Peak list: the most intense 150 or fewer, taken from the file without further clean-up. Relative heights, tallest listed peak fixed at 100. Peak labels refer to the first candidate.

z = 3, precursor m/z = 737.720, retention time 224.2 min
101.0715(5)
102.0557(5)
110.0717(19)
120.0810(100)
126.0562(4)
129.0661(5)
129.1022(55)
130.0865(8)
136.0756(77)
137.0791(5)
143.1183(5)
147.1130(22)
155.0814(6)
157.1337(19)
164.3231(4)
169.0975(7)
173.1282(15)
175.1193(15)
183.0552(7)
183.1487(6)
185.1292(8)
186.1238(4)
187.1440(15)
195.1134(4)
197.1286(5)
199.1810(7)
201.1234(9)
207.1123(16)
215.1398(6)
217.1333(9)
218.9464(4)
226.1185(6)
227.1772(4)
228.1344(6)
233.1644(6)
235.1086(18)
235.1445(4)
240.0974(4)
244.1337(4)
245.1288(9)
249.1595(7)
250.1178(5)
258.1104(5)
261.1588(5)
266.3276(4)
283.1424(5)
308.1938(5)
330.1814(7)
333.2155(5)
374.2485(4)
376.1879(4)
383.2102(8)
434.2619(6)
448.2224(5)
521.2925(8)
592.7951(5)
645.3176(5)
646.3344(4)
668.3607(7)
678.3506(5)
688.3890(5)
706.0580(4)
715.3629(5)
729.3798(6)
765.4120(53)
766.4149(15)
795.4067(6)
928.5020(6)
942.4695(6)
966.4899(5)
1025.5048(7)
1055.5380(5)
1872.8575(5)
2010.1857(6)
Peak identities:
120.0810	F immonium
129.1022	y1-18
130.0865	y1-17
136.0756	Y immonium
137.0791	Y immonium M+1
147.1130	y1
173.1282	int SI-28
186.1238	int GK
199.1810	int LL-28
201.1234	int SI
207.1123	a2
217.1333	int PF-28
227.1772	int LL
233.1644	int IF-28
235.1086	b2
245.1288	int PF
261.1588	int IF
330.1814	b3-18
333.2155	y3
376.1879	int DFL
383.2102	y7^2+
434.2619	y4
521.2925	y5
668.3607	y6
715.3629	b12-17^2+
765.4120	y7
766.4149	y7 M+1
795.4067	b7
942.4695	b8
1025.5048	y9-18
First choice: FSIFGKDFLLN[Deamidated]YPFSTSVK (0.65); alternatively FSIFGKDFLLNYPFSTSVK isolated at M+1 (0.35)
Either deamidation, or the instrument picked a heavier isotope.
Protein match: Serine protease 23 (PRSS23, O95084); Location: 137-155; Observed mass: 2210.138 Da

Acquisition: Material from Homo sapiens was analysed. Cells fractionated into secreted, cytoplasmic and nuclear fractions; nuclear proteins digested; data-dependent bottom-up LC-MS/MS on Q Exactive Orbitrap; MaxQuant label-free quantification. The sample: material: primary fibroblasts; treatment: untreated control; extract: nuclear protein fraction; method: LC-MS/MS Q Exactive, data-dependent, label-free. The proteins were cleaved with trypsin. The data were collected using HCD fragmentation.